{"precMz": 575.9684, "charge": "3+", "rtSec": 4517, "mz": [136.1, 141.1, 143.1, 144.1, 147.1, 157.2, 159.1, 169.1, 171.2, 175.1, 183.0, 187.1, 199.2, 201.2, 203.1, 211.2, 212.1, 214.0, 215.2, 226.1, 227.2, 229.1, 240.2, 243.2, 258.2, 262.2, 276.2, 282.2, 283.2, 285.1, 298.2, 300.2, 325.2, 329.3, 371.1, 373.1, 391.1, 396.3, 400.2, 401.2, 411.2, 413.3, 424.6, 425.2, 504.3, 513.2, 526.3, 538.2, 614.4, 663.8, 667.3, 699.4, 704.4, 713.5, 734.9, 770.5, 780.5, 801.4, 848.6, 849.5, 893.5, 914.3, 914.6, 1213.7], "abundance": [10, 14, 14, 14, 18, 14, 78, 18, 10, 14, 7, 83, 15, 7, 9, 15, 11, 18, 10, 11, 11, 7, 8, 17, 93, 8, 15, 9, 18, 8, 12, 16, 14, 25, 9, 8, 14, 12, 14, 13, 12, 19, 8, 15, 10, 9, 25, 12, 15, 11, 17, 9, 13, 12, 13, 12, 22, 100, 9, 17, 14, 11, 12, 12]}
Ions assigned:
mz,ion
147.1,y_1
276.2,y_2
391.1,y_3
504.3,y_4
704.4,y_6
801.4,y_7
914.6,y_8
1213.7,y_11
663.8,y_12++
699.4,y_13++
734.9,y_14++
770.5,y_15++
187.1,b_2
258.2,b_3
329.3,b_4
400.2,b_5
513.2,b_6
169.1,b_2-H2O
240.2,b_3-H2O
159.1,a_2
Putative IDs:
#1 DAAAALGNKLPAELDEK | 0.99
Mods: none
Formula: C74H124N20O27
Precursor error: -6.4 ppm
Intensity explained: 50%
Bonds covered: 12 of 16
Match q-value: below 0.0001
Source protein: Acetyl-CoA carboxylase (AB1Y20_014521, A0AB34IBJ9)
Location: 861-877
Organism: Prymnesium parvum
Observed mass: 1724.883 Da

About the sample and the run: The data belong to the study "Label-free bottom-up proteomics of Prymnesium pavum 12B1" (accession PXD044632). The material is from Prymnesium parvum. The sample: strain: 12B1; material: lyophilized cell pellet; extract: tryptic peptides (urea/SDS lysate). Digestion was done with trypsin. Data were collected with HCD fragmentation on Orbitrap Fusion. Fragments were measured at unit resolution, so match them within 0.5 m/z.